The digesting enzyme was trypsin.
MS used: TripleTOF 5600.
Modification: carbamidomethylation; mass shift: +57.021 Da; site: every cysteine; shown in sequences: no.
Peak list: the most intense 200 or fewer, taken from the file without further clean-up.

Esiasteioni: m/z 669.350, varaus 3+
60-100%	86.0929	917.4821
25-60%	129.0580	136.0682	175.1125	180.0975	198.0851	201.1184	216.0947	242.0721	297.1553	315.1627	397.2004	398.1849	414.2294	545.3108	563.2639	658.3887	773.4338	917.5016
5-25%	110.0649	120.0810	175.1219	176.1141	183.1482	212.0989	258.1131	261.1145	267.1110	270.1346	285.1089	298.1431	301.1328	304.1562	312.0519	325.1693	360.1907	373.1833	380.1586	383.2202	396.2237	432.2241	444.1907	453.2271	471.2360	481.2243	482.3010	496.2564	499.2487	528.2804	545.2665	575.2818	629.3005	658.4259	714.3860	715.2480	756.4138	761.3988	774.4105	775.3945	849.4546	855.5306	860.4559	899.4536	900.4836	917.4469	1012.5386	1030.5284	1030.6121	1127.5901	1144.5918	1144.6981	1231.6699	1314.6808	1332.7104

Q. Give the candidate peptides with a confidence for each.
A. NTVVIM(ox)TSNLGSDLIQER
Confidence: 99%

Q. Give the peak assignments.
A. 175.1219: y1, 198.0851: b2-H2O, 216.0947: b2, 297.1553: b3-H2O, 298.1431: b3-NH3, 304.1562: y2, 315.1627: b3, 396.2237: b4-H2O, 397.2004: b4-NH3, 414.2294: b4, 432.2241: y3, 528.2804: y4-NH3, 545.3108: y4, 658.3887: y5, 775.3945: b7, 860.4559: y7, 899.4536: y8-H2O, 917.4821: y8, 1012.5386: y9-H2O, 1127.5901: y10-NH3, 1144.5918: y10, 1314.6808: y12-H2O

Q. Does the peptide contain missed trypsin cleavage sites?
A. Count: 0.

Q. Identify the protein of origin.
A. Chaperone protein ClpB (clpB_1, A0A2X3F5N8), residues 470 to 487; number of other genes with the same peptide: 2.

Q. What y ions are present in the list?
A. y1, y2, y3, y4, y5, y7, y8 and y10.